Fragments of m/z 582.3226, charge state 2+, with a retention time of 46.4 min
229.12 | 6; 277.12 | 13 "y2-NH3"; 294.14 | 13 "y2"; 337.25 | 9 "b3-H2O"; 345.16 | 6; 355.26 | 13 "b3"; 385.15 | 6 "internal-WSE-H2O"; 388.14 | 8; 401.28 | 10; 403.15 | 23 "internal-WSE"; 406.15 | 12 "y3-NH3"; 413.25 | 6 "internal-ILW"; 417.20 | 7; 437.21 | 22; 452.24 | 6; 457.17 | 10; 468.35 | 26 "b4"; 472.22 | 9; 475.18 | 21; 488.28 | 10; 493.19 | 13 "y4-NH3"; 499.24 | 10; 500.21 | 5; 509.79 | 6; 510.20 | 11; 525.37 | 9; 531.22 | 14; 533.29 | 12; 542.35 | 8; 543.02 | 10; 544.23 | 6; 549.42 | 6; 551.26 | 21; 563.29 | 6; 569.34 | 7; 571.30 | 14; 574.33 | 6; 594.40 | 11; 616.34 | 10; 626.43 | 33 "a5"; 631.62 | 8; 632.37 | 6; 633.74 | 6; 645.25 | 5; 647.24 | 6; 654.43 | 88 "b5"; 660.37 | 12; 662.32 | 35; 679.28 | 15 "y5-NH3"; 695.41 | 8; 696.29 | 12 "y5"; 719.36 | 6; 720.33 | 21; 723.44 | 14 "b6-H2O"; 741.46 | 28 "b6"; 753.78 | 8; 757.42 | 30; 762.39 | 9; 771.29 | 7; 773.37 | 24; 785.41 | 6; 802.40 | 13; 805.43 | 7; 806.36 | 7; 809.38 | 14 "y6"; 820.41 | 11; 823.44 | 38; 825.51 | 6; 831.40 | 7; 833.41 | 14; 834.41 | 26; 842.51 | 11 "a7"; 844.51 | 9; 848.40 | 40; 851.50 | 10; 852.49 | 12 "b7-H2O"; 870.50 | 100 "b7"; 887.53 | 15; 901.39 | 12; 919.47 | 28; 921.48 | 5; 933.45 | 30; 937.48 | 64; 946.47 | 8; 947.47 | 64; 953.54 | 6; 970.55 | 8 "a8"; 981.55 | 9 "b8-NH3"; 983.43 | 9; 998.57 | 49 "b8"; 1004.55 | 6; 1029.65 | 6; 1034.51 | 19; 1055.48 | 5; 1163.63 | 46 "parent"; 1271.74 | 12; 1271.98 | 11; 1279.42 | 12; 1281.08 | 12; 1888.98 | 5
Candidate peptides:
#1 KIILWSEQF	0.99
Mods: none; Formula: C57H86N12O14; Precursor mass error: -6.9 ppm; Matched intensity: 36%; Backbone bonds with an ion: 6 of 8; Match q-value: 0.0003; Protein match: Calcium-binding protein 39 (CAB39, Q9Y376); Residues: 158-166; Organism: Homo sapiens; Measured neutral mass: 1162.631 Da

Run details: The sample material stems from Homo sapiens. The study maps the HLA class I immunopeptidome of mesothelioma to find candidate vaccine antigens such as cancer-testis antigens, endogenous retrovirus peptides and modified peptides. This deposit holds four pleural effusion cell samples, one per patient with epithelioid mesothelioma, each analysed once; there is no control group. Sample conditions: material: pleural effusion cells; clinical group: epithelioid malignant pleural mesothelioma; extract: HLA class I peptides (W6/32 immunoprecipitation). Data were acquired on peptides that had not been treated with a protease. Source instrument: Bruker Daltonics timsTOF series.